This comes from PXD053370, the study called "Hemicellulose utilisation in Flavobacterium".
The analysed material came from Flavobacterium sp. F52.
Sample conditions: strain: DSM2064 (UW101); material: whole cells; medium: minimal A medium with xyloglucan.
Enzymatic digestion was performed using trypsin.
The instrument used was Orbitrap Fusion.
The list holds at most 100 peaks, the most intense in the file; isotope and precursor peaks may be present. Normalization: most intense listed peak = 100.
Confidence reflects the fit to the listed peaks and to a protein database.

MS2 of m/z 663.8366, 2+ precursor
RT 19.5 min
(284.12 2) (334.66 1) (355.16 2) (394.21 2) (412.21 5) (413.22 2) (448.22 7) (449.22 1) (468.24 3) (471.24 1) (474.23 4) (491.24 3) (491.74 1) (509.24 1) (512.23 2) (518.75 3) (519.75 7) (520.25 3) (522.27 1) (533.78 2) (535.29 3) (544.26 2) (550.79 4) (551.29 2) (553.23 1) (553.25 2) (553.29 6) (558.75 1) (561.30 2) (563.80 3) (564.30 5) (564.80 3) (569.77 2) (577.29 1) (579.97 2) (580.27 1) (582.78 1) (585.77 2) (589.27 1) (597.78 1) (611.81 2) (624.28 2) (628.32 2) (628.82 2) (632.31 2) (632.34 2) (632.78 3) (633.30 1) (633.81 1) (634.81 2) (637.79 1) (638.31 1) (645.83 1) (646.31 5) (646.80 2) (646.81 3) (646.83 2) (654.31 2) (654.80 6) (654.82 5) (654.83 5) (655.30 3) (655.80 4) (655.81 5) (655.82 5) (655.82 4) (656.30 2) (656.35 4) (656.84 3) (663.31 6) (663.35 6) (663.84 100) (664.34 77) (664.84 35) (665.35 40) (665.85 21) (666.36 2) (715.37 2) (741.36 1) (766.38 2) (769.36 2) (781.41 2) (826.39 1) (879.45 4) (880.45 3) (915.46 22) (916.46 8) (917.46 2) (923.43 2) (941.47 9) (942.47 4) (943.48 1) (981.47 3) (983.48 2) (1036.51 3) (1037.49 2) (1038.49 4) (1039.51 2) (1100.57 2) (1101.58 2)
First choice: [+26.0157]-AEGKPEQIWDK
Probability: 0.40
Explained peaks:
- 284.12: b3
- 355.16: int PEQ
- 394.21: b4-H2O
- 412.21: b4
- 413.22: b4 M+1
- 448.22: y3
- 449.22: y3 M+1
- 468.24: int PEQI
- 550.79: y9++
- 551.29: y9++ M+1
- 561.30: y4
- 638.31: b6
- 654.83: precursor-H2O++
- 663.84: precursor++
- 664.34: precursor++ M+1
- 664.84: precursor++ M+2
- 766.38: b7
- 879.45: b8
- 880.45: b8 M+1
- 915.46: y7
- 916.46: y7 M+1
- 917.46: y7 M+2
- 1100.57: y9
- 1101.58: y9 M+1